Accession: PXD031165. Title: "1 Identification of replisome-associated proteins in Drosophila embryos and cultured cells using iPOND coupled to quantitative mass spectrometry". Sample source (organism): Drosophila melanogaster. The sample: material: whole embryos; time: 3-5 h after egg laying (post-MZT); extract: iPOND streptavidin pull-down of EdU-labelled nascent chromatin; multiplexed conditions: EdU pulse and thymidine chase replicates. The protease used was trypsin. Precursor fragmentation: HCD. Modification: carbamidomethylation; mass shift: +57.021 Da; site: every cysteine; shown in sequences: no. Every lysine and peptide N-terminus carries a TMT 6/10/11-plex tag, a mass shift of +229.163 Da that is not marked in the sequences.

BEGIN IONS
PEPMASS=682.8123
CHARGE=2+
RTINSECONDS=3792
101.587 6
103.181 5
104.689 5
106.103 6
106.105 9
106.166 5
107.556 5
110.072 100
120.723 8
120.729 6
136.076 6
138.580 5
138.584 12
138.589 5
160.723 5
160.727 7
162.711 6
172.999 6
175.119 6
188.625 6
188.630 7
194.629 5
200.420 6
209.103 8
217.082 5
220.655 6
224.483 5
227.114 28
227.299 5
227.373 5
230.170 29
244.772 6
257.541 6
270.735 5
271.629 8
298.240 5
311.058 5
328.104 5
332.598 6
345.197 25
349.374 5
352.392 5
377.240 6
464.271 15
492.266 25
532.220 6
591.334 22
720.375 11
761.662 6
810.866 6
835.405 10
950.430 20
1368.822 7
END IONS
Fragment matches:
  227.114 y2 +HA
  345.197 b1 +D
  492.266 b2 +F
  591.334 b3 +V
  720.375 b4 +E
  835.405 b5 +D
  950.430 b6 +D
  209.103 y2-H2O
  464.271 a2
  110.072 immonium H
  230.170 cleaved tag
Shortlist:
1. DFVEDDSTHA, 0.99
Mods: only the fixed ones
Monoisotopic mass: 1363.6095 Da
Matched intensity: 54%
Precursor neutral mass: 1363.610 Da